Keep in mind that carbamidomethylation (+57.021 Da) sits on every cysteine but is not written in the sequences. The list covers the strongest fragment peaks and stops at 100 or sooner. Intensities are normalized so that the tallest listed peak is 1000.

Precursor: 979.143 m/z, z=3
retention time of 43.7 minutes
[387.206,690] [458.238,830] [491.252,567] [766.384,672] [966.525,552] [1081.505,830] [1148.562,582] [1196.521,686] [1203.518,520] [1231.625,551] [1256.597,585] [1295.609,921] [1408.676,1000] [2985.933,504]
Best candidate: SLWAFGPENNSPNILVDDSLFQETNK (high)
Calculated mass: 2934.4036 Da | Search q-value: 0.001 | Measured neutral mass: 2934.407 Da | Order not shown by the fragments: S1-W3, F5-I14, D18-L20, F21-Q22, E23-K26
Assigned peaks:
- y4, 491.25
- y6, 766.38
- y9, 1081.51
- y10, 1196.52
- y11, 1295.61
- y12, 1408.68
- b3, 387.21
- b4, 458.24

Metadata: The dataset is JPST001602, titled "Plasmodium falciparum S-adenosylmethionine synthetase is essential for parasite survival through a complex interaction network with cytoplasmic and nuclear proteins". Sample details: organism: Plasmodium falciparum; strain: NF54; extract: streptavidin pull-down of biotinylated proteins; method: nanoLC-MS/MS Orbitrap Exploris 480 DDA positive mode. Digestion protease: trypsin. Fragmentation type: HCD.